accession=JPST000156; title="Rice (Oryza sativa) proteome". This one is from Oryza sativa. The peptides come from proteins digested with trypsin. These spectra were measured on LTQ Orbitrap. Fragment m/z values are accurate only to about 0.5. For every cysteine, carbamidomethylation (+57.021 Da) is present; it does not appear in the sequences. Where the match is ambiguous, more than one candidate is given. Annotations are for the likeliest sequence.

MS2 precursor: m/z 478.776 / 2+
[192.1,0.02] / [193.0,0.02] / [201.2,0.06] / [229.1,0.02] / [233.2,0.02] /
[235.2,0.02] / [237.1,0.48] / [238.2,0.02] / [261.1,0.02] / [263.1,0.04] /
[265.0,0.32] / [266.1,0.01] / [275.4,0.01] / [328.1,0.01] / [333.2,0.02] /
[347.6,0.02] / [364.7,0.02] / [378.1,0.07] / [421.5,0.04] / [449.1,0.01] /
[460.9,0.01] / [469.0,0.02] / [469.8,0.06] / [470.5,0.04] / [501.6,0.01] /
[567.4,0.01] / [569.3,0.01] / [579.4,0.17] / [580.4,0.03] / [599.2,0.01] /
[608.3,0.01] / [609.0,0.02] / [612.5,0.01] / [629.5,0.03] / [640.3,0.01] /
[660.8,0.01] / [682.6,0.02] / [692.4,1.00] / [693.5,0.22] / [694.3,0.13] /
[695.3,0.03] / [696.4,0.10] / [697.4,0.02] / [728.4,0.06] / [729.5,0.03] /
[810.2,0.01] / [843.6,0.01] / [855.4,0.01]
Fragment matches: y5 579.4; y6 692.4; b2 265.0; b3 378.1; a2 237.1; prec-H2O++ 469.8; y5 isotope 580.4; y6 isotope 693.5
Top hit: TYIVYGLK
Probability correct: 0.99
Close rivals: none in contention
Elemental formula: C47H73N9O12
Calculated mass: 955.5379 Da
Bond coverage: 2 of 7